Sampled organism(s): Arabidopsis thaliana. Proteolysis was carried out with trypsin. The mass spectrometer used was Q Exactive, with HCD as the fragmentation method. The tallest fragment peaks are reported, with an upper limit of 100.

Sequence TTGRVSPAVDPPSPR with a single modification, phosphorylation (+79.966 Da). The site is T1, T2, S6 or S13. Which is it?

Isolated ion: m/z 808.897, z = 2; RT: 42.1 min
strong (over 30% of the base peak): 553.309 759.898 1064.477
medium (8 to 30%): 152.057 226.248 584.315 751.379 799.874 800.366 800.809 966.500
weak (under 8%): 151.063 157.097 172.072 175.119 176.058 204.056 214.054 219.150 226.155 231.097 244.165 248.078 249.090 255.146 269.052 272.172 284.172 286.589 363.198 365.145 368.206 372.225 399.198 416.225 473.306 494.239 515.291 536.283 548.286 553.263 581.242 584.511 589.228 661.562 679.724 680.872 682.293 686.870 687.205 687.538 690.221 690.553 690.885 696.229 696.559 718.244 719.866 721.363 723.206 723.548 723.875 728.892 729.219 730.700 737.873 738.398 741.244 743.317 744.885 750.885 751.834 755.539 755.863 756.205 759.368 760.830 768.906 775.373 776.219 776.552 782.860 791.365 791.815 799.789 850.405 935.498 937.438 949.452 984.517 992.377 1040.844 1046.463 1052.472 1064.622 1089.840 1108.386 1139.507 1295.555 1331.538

Ion evidence (b4 at 416.225 and b5 at 515.291) fits S6, not T2. The ions b4 at 416.225 and b5 at 515.291 fit S6 and not T1. Checked against y5 at 553.309, y9 at 935.498 and b10 at 1064.477: S6 fits, no fit for S13. The location is S6: TTGRVS(+79.97)PAVDPPSPR.

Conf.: near certain, 99%
Marked peaks:
- y1, 175.12
- y2, 272.17
- y5, 553.31
- y9, 935.50
- b4, 416.23
- b5, 515.29
- b6, 682.29
- b9, 949.45
- b10, 1064.48
- y2-NH3, 255.15
- y5-NH3, 536.28
- b4-NH3, 399.20
- b6-H3PO4, 584.32
- b10-H3PO4, 966.50
- b10-H2O, 1046.46
- p-H3PO4(2+), 759.90